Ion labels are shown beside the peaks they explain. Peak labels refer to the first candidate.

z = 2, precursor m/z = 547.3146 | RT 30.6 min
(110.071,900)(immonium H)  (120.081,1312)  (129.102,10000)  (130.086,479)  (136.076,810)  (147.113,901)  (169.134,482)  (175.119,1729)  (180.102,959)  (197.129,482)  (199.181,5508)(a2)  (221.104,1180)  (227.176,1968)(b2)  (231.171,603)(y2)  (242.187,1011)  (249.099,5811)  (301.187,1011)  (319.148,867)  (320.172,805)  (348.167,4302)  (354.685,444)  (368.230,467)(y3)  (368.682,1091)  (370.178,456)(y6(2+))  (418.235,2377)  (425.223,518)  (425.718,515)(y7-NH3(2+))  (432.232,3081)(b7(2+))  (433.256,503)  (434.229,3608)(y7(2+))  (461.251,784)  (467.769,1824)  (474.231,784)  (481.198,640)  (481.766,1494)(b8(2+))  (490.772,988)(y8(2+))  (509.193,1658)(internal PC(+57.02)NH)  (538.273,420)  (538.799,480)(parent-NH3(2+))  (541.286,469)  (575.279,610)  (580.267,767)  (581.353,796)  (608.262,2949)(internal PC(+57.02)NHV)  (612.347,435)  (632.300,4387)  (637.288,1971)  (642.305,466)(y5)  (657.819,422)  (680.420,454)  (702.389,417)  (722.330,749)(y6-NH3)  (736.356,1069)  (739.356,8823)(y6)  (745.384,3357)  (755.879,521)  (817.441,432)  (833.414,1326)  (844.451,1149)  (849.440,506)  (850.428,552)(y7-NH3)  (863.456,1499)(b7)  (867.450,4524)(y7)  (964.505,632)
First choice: IIKPC(+57.02)NHVL
Confidence: 0.99
Other contenders: none close
Modified residues: carbamidomethylation on C5 | Elemental formula: C49H84N14O12S | Calculated mass: 1092.6114 Da | Precursor error: +3.0 ppm | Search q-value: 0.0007 | Organism: Cricetulus griseus | Neutral mass: 1092.615 Da | Cleavage: one end was not made by the enzyme | Order not fixed by the main ion series: C5-N6

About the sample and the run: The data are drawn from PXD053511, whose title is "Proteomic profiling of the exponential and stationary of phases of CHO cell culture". Taxon: Cricetulus griseus. Sample details: strain: CHO-K1GS (non-antibody producing); material: cell pellet; medium: CD FortiCHO with 4 mM L-glutamine; treatment: cycloheximide before harvest; dose: 100 µg/ml for 5 min; time: 96 h (exponential phase). Cleavage enzyme: trypsin. Spectra from Orbitrap Eclipse, fragmentation method HCD.